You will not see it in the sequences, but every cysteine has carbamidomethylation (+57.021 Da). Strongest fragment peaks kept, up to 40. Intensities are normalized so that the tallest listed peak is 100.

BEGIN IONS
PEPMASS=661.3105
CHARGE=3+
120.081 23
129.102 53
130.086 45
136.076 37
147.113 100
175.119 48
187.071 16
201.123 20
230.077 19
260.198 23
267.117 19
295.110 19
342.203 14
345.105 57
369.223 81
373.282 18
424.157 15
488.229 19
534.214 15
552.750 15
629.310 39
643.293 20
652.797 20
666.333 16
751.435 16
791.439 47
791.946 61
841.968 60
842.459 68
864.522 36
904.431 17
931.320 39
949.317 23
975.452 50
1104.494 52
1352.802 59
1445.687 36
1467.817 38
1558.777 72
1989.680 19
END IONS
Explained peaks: 175.119 = y1 | 534.214 = y4 | 975.452 = y8 | 488.229 = y8++ | 1104.494 = y9 | 552.750 = y9++ | 1445.687 = y12 | 1558.777 = y13 | 295.110 = b2 | 424.157 = b3 | 267.117 = a2 | 342.203 = internal-LDL | 120.081 = imm(F)
Top hit: M(ox)FELDLLEAQNKDEDR, probability 0.90
Modified residues: oxidation on M1
Precursor mass error: -0.1 ppm
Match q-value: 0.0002
Measured neutral mass: 1980.910 Da
Residues the ladder does not order: M1-F2, D5-L7, A9-K12, D13-D15

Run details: The study covers Spodoptera frugiperda and Trichoplusia ni. Conditions of this sample: strain: High Five; material: cells; extract: tryptic peptides, high pH reversed-phase prefractionated; method: MaxQuant Andromeda peak list, HCD FTMS. The enzyme used for digestion was trypsin. Processing: isotope clusters collapsed and converted to charge 1; other peaks left as measured.